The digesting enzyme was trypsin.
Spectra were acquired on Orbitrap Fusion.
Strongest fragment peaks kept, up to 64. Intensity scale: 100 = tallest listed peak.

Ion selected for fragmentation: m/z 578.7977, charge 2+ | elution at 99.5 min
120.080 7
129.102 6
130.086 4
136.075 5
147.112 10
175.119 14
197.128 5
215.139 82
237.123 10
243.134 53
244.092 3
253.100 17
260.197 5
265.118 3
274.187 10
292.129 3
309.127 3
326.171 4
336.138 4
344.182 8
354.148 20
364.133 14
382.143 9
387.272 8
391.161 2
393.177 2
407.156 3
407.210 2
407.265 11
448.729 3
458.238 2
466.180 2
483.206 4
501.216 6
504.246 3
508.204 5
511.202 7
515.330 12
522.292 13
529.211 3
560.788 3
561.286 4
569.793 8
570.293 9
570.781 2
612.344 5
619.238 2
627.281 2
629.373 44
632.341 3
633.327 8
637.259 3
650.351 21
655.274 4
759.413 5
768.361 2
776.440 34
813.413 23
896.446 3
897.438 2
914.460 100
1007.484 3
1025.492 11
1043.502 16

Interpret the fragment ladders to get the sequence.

The neutral mass of the precursor (m/z 578.7977, 2+) is 1155.581 Da.

In the y series, reading runs from the C-terminus and begins at water plus a proton (19.018):
y1 147.112: +128.094 = K
y2 260.197: +113.085 = L/I
y3 407.265: +147.068 = F
y4 522.292: +115.027 = D
y5 650.351: +128.059 = Q
y6 813.413: +163.062 = Y
y7 914.460: +101.047 = T
y8 1043.502: +129.042 = E
Gap between the last y ion and the whole peptide (MH+): 113.09 = L/I

b ladder, read from the N-terminal end, beginning with a proton (1.007):
b2 243.134: +242.127 = a gap (could be E + L/I, or K + N, in either order)
b3 344.182: +101.048 = T

The peptide LETYQDFLK is the match, with a theoretical mass of 1155.581 Da. The masses do not tell L from I, so that choice is not read from the ladders.

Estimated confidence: 99%
Peak identities: 120.080 [imm. F] | 129.102 [y1-H2O] | 130.086 [y1-NH3] | 136.075 [imm. Y] | 147.112 [y1] | 215.139 [a2] | 237.123 [internal TY-CO] | 243.134 [b2] | 244.092 [internal QD] | 260.197 [y2] | 265.118 [internal TY] | 292.129 [internal YQ] | 326.171 [b3-H2O] | 344.182 [b3] | 391.161 [internal QDF] | 393.177 [internal TYQ] | 407.156 [internal YQD] | 407.210 [y6²⁺] | 407.265 [y3] | 448.729 [y7-H2O²⁺] | 504.246 [internal QDFL] | 508.204 [internal TYQD] | 522.292 [y4] | 569.793 [parent-H2O²⁺] | 570.293 [parent-H2O²⁺+i] | 632.341 [y5-H2O] | 633.327 [y5-NH3] | 650.351 [y5] | 813.413 [y6] | 896.446 [y7-H2O] | 897.438 [y7-NH3] | 914.460 [y7] | 1025.492 [y8-H2O] | 1043.502 [y8]